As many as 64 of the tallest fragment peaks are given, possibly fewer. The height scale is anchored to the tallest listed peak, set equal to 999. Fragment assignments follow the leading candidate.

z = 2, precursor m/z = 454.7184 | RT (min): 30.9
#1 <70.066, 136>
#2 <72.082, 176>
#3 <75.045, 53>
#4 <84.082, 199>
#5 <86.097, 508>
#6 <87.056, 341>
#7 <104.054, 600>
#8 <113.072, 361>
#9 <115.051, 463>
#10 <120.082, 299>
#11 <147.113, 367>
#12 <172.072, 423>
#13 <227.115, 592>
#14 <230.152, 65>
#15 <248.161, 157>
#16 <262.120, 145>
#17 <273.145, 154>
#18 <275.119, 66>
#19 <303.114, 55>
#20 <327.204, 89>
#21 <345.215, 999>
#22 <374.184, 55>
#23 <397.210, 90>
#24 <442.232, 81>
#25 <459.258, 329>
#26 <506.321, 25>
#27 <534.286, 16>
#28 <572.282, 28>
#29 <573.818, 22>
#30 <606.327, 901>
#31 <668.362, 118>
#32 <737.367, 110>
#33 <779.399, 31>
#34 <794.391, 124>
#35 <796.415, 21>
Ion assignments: [(147.113, "y1 +K"), (248.161, "y2 +T"), (345.215, "y3 +P"), (459.258, "y4 +N"), (606.327, "y5 +F"), (737.367, "y6 +M"), (794.391, "y7 +G"), (115.051, "b2 +GG"), (172.072, "b3 +G"), (303.114, "b4 +M"), (230.152, "y2-18"), (327.204, "y3-18"), (442.232, "y4-17"), (87.056, "a2"), (275.119, "a4"), (262.120, "internal-FN"), (70.066, "immonium P"), (84.082, "immonium K-17"), (104.054, "immonium M"), (120.082, "immonium F")]
ID: GGGMFNPTK
Certainty: confident
Modified residues: none
Elemental formula: C39H61N11O12S
Error: +0.1 ppm
Matched intensity: 73%
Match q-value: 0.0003
From protein: Large ribosomal subunit protein uL4 (PF3D7_0507100, Q8I431)
Organism: Plasmodium falciparum

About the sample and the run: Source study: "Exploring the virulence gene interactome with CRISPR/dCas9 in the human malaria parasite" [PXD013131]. The sample is from Plasmodium falciparum 3D7. Recorded for this sample: strain: 3D7. Protease: trypsin. Acquired on Q Exactive HF-X with HCD.